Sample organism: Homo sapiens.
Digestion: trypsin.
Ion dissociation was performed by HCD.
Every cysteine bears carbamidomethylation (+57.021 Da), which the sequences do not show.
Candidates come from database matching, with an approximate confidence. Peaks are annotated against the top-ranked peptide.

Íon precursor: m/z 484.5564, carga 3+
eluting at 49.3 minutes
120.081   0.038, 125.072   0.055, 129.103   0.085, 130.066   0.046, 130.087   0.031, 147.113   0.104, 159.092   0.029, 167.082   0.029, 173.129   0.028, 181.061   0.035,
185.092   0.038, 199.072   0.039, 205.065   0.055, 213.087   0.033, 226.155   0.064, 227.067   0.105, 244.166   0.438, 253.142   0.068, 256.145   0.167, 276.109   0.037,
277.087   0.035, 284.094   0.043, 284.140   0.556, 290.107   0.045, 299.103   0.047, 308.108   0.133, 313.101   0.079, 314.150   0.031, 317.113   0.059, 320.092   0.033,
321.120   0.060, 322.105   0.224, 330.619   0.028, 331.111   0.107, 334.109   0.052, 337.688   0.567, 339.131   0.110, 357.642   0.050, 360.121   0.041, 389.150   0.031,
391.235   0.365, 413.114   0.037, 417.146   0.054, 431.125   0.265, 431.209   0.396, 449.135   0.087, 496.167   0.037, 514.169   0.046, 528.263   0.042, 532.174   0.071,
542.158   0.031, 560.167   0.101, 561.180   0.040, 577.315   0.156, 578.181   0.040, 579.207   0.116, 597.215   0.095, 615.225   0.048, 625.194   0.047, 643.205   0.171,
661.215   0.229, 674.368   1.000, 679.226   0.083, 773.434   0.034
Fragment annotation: 147.113 (y1) | 244.166 (y2) | 391.235 (y3) | 577.315 (y4) | 674.368 (y5) | 337.688 (y5^2) | 773.434 (y6) | 449.135 (b4) | 578.181 (b5) | 679.226 (b6) | 129.103 (y1-H2O) | 130.087 (y1-NH3) | 226.155 (y2-H2O) | 227.067 (b2-H2O) | 431.125 (b4-H2O) | 560.167 (b5-H2O) | 615.225 (b6-CH4SO) | 661.215 (b6-H2O) | 205.065 (int GM[Oxidation]) | 256.145 (int PW-CO) | 277.087 (int M[Oxidation]E) | 284.140 (int PW) | 320.092 (int DGM[Oxidation]) | 334.109 (int GM[Oxidation]E) | 431.209 (int PWF) | 528.263 (int PWFP) | 120.081 (immonium F) | 159.092 (immonium W)
Suggested sequence: EDGM[Oxidation]ETVPWFPK
Assignment confidence: high, 99%
Calculated mass: 1450.6439 Da
Error: +2.4 ppm
Share of listed intensity explained: 70%
Protein: Tryptophan 5-hydroxylase 1 (TPH1, P17752)
Taxon: Homo sapiens
Stretches of unproven order: E1-M4